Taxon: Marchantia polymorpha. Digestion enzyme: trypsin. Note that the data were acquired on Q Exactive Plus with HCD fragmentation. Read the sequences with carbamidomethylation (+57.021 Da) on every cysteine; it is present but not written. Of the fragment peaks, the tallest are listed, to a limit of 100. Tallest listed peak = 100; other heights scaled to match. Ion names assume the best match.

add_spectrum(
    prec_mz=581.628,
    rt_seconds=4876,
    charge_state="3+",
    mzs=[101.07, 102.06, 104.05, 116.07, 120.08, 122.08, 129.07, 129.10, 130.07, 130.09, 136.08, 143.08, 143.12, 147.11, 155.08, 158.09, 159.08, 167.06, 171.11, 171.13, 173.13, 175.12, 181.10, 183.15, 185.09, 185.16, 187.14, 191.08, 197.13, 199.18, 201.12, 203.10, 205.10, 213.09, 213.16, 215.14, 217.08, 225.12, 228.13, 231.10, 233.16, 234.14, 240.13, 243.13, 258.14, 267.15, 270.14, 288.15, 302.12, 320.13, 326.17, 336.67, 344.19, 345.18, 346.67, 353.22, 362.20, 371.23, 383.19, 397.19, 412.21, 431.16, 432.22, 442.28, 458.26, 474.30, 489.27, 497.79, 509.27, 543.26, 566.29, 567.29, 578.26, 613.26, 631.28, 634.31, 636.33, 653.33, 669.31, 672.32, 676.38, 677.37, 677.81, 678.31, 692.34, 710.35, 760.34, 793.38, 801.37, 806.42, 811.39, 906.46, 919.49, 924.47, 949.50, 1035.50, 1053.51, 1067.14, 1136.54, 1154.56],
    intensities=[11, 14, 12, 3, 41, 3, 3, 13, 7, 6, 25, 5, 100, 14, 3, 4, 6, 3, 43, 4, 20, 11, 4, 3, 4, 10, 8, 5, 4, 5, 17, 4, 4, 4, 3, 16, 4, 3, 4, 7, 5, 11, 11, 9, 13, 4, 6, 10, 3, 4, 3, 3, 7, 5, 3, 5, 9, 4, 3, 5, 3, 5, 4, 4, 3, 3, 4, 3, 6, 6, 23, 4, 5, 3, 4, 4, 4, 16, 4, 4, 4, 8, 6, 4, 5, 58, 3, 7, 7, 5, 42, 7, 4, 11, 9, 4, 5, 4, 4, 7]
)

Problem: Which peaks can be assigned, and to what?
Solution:
147.11	y1
234.14	y2
362.20	y3
509.27	y4
566.29	y5
653.33	y6
710.35	y7
811.39	y8
924.47	y9
1053.51	y10
1154.56	y11
171.11	b2
258.14	b3
371.23	b4
458.26	b5
129.10	y1-H2O
130.09	y1-NH3
344.19	y3-H2O
345.18	y3-NH3
692.34	y7-H2O
346.67	y7-H2O 2+
793.38	y8-H2O
397.19	y8-H2O 2+
906.46	y9-H2O
1035.50	y10-H2O
1136.54	y11-H2O
634.31	y12-H2O 2+
677.81	y13-H2O 2+
678.31	y13-NH3 2+
240.13	b3-H2O
353.22	b4-H2O
801.37	b8-H2O
143.12	a2
159.08	TG internal
173.13	SL-CO internal
187.14	LT-CO internal
197.13	LT-H2O internal
201.12	SL internal
203.10	TE-CO internal
205.10	GF internal
213.09	TE-H2O internal
215.14	LT internal
225.12	EL-H2O internal
231.10	TE internal
243.13	EL internal
270.14	SLS-H2O internal
288.15	SLS internal
302.12	SMT-H2O internal
320.13	SMT internal
101.07	immonium Q
102.06	immonium E
104.05	immonium M
120.08	immonium F

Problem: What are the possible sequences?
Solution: {"AVSLSMTELTGSGFQSK": "99%"}

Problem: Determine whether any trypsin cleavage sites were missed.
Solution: It has none.